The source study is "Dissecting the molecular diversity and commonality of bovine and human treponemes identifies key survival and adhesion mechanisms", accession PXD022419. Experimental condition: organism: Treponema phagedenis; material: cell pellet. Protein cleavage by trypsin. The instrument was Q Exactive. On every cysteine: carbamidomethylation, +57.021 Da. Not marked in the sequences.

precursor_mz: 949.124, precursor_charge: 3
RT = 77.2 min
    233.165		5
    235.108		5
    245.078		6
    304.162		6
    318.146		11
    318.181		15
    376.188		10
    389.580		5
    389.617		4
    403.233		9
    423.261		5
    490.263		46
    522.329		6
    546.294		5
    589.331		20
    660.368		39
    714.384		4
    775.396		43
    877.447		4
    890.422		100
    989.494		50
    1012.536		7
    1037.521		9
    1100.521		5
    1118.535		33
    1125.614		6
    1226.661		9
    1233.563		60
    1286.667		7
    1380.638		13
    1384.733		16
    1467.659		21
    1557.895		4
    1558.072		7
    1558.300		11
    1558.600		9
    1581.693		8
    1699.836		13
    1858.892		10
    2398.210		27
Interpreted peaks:
mz,ion
235.108,SF internal
245.078,DE internal
304.162,y(2)
318.181,b(3)
376.188,FLD internal
403.233,y(3)
490.263,y(4)
546.294,b(5)
589.331,y(5)
660.368,y(6)
714.384,b(7)-H2O
775.396,y(7)
877.447,b(8)-H2O
890.422,y(8)
989.494,y(9)
1100.521,y(10)-H2O
1118.535,y(10)
1233.563,y(11)
1380.638,y(12)
1467.659,y(13)
1581.693,y(14)
Proposed peptide: GLFLDSVYLQQNSFDEVDDAVSVER (firm, 99%)
Cleavages seen: 15 of 24
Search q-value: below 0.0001
Neutral mass: 2844.350 Da
Residues whose order the peaks leave open: G1-F3, L4-D5, S6-Q11, E24-R25
Likely co-fragmented peptide: VVGEEGTTIEDFVVYLK, 2+, precursor 949.49. Ions: y(3) 423.261, y(4) 522.329, y(8) 1012.536, y(9) 1125.614, y(10) 1226.661, y(12) 1384.733, y(15) 1699.836